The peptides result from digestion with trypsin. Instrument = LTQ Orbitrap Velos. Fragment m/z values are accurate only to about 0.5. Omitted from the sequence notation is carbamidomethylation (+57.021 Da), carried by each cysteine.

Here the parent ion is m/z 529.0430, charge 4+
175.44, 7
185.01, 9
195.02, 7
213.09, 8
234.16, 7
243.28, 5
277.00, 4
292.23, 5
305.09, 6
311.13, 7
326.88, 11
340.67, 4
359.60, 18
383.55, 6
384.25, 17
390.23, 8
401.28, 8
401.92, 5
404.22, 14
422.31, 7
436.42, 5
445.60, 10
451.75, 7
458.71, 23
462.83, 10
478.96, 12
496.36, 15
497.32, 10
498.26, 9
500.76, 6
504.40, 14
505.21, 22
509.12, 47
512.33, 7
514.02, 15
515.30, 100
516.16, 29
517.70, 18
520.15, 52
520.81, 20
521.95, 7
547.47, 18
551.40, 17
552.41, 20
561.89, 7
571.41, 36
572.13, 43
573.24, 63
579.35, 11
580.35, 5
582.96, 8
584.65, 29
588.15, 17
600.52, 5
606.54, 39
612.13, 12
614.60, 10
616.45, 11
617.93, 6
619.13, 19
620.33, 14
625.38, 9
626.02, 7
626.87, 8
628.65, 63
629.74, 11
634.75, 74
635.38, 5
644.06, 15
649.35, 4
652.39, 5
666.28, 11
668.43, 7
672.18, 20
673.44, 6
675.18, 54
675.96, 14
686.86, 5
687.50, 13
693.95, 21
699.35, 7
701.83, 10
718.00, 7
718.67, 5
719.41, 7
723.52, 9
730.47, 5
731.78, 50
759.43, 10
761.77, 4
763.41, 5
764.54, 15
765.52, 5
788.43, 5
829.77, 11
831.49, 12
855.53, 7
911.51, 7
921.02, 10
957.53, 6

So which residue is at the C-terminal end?
Arginine, i.e. R.

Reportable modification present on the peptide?
No, none.

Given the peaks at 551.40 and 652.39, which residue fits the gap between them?
Difference 100.99, in line with threonine (T) (residue mass 101.05).

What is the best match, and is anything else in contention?
#1 VIDKDGIHNLENITFTKR (secure)

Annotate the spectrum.
404.22: y3
551.40: y4
652.39: y5
326.88: y5^2
686.86: y11^2
515.30: y13^3
829.77: y14^2
634.75: y16^3
213.09: b2
571.41: b5
617.93: b11^2
675.18: b12^2
731.78: b13^2
855.53: b15^2
635.38: y5-NH3

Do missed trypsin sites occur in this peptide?
The number of missed sites is 2: after K4 and K17.

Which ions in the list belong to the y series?
y3, y4, y5, y11, y13, y14 and y16.